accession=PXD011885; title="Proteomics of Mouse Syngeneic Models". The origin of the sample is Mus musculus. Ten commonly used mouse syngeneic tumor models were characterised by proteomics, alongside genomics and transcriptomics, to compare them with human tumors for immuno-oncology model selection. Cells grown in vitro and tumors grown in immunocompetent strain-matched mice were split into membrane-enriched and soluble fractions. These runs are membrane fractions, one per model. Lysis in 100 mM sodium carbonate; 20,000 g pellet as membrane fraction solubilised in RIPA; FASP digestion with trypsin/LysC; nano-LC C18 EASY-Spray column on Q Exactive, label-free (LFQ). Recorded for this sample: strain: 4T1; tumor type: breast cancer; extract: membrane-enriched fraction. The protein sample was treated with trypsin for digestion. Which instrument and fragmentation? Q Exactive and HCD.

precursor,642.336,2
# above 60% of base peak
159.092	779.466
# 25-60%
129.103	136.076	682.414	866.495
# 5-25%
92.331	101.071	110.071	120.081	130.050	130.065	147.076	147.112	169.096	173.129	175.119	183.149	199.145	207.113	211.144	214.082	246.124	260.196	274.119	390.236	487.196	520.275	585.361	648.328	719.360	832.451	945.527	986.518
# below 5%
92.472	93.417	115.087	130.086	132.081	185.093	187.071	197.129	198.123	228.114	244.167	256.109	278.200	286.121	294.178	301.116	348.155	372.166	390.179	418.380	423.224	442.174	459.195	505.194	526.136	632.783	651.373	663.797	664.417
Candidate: GSSWSPPPVEIK - confident
PTMs: none; Elemental formula: C59H90N14O18; Monoisotopic mass: 1282.6558 Da; Share of listed intensity explained: 54%; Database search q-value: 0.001; Neutral mass: 1282.657 Da
Peak identities:
147.112  y1
260.196  y2
585.361  y5
682.414  y6
779.466  y7
390.236  y7^2
866.495  y8
129.103  y1-H2O
130.086  y1-NH3
214.082  b3-H2O
487.196  b5-H2O
185.093  int. SP
197.129  int. PV
246.124  int. SW-CO
256.109  int. SW-H2O
274.119  int. SW
294.178  int. PPV
423.224  int. PPVE
520.275  int. PPPVE
159.092  Imm-W